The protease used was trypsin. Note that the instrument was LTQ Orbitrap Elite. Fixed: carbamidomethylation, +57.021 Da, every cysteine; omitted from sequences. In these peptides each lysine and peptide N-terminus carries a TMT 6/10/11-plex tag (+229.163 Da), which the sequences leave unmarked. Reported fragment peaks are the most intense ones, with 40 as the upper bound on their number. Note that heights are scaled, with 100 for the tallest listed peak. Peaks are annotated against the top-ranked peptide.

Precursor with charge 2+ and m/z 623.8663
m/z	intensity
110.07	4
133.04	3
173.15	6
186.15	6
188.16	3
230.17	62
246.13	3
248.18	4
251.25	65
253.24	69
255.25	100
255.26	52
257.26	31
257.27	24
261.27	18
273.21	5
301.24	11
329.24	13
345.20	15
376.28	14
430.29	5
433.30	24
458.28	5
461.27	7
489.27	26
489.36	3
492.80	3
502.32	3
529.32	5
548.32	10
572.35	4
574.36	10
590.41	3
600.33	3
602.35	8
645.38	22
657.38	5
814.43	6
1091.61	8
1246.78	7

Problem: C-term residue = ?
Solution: K = lysine.

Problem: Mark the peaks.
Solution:
ion	m/z
y1 +K	376.28
y2 +G	433.30
y3 +N(+0.98)	548.32
y4 +P	645.38
b1 +V	329.24
b2 +C	489.27
b3 +L	602.35
b5 +PN(+0.98)	814.43
a1	301.24
a2	461.27
a3	574.36
immonium C(cam)	133.04
cleaved tag	230.17

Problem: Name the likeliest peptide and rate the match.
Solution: VCLPN(+0.98)GK, confident, 99%

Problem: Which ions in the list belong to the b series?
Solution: b1, b2, b3 and b5.

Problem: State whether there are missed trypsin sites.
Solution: Zero.